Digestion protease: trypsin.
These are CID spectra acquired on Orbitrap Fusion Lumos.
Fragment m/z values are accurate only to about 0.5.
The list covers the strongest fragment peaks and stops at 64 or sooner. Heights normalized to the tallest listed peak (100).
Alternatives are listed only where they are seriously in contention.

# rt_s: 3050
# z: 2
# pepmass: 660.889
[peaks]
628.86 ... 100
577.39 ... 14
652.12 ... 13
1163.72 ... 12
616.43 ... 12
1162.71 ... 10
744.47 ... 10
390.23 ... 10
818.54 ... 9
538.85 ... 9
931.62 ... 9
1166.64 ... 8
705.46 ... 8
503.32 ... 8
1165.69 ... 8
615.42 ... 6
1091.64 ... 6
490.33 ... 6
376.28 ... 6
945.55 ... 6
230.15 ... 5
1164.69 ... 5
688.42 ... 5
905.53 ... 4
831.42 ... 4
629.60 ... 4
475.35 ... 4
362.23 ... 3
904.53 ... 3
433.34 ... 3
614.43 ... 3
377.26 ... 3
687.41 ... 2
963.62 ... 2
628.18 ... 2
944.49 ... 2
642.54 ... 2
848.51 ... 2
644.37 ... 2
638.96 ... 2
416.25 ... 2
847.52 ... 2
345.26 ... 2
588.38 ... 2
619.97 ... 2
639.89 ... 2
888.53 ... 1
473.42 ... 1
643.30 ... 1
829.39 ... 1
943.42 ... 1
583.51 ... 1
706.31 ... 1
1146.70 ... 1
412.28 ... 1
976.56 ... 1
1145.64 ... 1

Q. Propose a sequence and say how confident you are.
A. [TMT6plex]-C[Carbamidomethyl]LLQSGGK[TMT6plex] (99%)

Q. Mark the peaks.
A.
y1 +K[TMT6plex]	376.28
y2 +G	433.34
y3 +G	490.33
y4 +S	577.39
y5 +Q	705.46
y6 +L	818.54
y7 +L	931.62
b1 +[TMT6plex]-C[Carbamidomethyl]	390.23
b2 +L	503.32
b3 +L	616.43
b4 +Q	744.47
b5 +S	831.42
b6 +G	888.53
b7 +G	945.55
y5-H2O	687.41
y5-NH3	688.42
a1	362.23
a2	475.35
a3	588.38
precursor-H2O++	652.12
y5 isotope	706.31

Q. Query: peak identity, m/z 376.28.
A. That's y1 at m/z 376.28, in other words the last residue (K), charge 1+.

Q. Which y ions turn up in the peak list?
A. y1, y2, y3, y4, y5, y6 and y7.